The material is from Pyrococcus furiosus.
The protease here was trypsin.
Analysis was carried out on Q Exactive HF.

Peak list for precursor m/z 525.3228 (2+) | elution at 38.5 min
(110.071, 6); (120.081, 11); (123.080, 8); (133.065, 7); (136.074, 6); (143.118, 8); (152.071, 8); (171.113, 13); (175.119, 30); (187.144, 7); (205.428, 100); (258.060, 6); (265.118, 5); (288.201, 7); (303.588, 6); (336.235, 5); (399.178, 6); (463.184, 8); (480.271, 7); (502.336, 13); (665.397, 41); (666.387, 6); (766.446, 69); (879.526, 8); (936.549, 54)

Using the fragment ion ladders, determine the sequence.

The precursor sits at m/z 525.3228 with charge 2+, so the neutral mass is 1048.631 Da.

Start at 19.018 (water plus a proton) and follow the y series from the C-terminus:
y1 175.119: +156.101 = R
y2 288.201: +113.082 = L/I
y4 502.336: +214.135 = a gap, perhaps L/I + T
y5 665.397: +163.061 = Y
y6 766.446: +101.049 = T
y7 879.526: +113.080 = L/I
y8 936.549: +57.023 = G
Between the last y ion and the whole peptide (MH+): 113.09 = L/I

Partial sequence: LGLTY<gap 214.135>LR. Each L may be isoleucine.

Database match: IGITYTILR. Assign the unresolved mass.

214.135 Da is TI, whose residues add up to 214.132.
Calculated mass 1048.628 Da; observed 1048.631 Da.

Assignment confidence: secure, 99%
Identified fragments: 136.074 = Imm-Y; 143.118 = a2; 171.113 = b2; 175.119 = y1; 265.118 = TY internal; 288.201 = y2; 502.336 = y4; 665.397 = y5; 766.446 = y6; 879.526 = y7; 936.549 = y8